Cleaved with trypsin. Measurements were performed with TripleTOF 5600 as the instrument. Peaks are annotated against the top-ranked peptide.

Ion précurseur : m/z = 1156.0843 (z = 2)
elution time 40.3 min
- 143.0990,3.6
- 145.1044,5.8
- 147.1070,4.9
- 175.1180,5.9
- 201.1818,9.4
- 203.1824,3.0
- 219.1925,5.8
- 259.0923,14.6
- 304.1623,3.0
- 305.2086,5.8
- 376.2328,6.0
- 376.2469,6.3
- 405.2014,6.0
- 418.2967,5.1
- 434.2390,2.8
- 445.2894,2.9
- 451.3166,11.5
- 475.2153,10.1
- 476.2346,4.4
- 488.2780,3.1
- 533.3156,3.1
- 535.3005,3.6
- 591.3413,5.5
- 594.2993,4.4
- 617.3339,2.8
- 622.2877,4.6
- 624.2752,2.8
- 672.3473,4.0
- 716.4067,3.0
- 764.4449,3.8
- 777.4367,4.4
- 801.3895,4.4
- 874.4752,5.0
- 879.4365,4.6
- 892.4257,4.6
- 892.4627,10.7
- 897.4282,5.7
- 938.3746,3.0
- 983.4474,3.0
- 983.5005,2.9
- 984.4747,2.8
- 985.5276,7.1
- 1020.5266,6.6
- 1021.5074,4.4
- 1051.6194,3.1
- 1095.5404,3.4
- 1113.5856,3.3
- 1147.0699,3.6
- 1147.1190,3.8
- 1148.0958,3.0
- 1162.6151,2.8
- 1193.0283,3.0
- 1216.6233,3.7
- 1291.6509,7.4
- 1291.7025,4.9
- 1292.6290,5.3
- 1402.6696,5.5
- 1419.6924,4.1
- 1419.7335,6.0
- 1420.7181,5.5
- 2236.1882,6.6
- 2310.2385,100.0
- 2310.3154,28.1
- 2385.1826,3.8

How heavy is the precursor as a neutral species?
With 1.00728 as the proton mass, (m/z − 1.00728) × 2 = 2310.154 Da.

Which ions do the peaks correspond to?
175.1180 [y1] | 304.1623 [y2] | 488.2780 [y4] | 617.3339 [y5] | 716.4067 [y6] | 1095.5404 [y9] | 1291.6509 [y11] | 1419.6924 [y12] | 376.2469 [b1] | 591.3413 [b3] | 892.4627 [b5] | 1216.6233 [b8] | 1402.6696 [y12-NH3] | 1147.0699 [precursor-H2O++]

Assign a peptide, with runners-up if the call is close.
* [iTRAQ8plex]-ASQWDQPVSEYVELAER: very strong

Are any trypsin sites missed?
The peptide contains none.

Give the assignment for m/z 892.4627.
It is b5 at m/z 892.4627: the first 5 residues (ASQWD), charge 1+.

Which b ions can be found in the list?
b1, b3, b5 and b8.

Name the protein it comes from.
DNA repair protein (Ahy_B09g097929, A0A444XQC7), residues 59 to 75.